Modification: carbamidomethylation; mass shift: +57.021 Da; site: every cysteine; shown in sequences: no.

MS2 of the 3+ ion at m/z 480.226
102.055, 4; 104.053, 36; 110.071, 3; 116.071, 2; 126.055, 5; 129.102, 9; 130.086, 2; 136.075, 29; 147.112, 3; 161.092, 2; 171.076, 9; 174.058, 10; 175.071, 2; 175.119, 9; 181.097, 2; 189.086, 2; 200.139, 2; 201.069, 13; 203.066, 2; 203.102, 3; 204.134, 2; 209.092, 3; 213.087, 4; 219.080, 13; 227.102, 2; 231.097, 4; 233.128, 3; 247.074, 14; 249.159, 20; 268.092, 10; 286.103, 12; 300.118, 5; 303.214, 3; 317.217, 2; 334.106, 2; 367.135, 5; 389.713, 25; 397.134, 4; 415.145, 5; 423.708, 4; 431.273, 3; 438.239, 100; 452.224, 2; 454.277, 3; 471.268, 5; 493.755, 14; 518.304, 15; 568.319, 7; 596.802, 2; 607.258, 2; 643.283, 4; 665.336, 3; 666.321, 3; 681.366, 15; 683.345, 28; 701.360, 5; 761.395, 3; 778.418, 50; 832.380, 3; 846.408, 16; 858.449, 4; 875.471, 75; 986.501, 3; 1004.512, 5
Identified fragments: 102.055 [immonium E]; 104.053 [immonium M]; 136.075 [immonium Y]; 161.092 [ST-CO internal]; 171.076 [ST-H2O internal]; 175.071 [DS-CO internal]; 175.119 [y1+]; 189.086 [ST internal]; 203.066 [DS internal]; 203.102 [TE-CO internal]; 209.092 [EP-H2O internal]; 213.087 [TE-H2O internal]; 219.080 [a2+]; 227.102 [EP internal]; 231.097 [TE internal]; 247.074 [b2+]; 303.214 [y2+]; 334.106 [b3+]; 389.713 [y6++]; 431.273 [y3+]; 438.239 [y7++]; 493.755 [y8-H2O++]; 518.304 [y4+]; 596.802 [y10++]; 681.366 [y5+]; 701.360 [PPYSQK internal]; 761.395 [y6-NH3+]; 778.418 [y6+]; 858.449 [y7-NH3+]; 875.471 [y7+]; 986.501 [y8-H2O+]; 1004.512 [y8+]
Candidate: MDSTEPPYSQKR - 99%
Elemental formula: C60H95N17O22S | Calculated monoisotopic mass: 1437.6558 Da | Backbone bonds with an ion: 10 of 11 | Stretches of unproven order: M1-D2

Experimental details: Species: Homo sapiens. The protease here was trypsin. Precursors were fragmented using HCD; instrument: Q Exactive.